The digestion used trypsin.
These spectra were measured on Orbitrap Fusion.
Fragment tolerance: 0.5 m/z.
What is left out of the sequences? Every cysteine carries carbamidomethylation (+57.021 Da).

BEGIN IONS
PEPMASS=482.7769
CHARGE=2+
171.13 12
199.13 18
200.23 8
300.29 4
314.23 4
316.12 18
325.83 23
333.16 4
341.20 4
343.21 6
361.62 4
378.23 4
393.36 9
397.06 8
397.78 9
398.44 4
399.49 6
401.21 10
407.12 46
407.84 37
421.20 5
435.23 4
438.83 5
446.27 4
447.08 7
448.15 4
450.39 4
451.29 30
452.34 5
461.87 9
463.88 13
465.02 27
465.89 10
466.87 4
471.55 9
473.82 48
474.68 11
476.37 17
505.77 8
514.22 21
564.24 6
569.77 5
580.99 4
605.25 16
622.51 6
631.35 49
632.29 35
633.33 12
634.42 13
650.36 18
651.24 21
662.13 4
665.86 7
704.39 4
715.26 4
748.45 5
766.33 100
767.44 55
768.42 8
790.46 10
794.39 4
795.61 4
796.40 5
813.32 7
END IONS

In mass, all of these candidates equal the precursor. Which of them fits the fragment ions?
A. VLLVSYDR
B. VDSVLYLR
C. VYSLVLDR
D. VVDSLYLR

Answer: D
b and y ions matched in the spectrum: 2 for A, 5 for B, 1 for C and 10 for D.

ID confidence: 99%
Fragment assignments: 451.29 (y3), 564.24 (y4), 651.24 (y5), 766.33 (y6), 199.13 (b2), 314.23 (b3), 401.21 (b4), 514.22 (b5), 790.46 (b7), 748.45 (y6-H2O), 171.13 (a2), 473.82 (p-H2O 2+), 452.34 (y3 M+1), 767.44 (y6 M+1)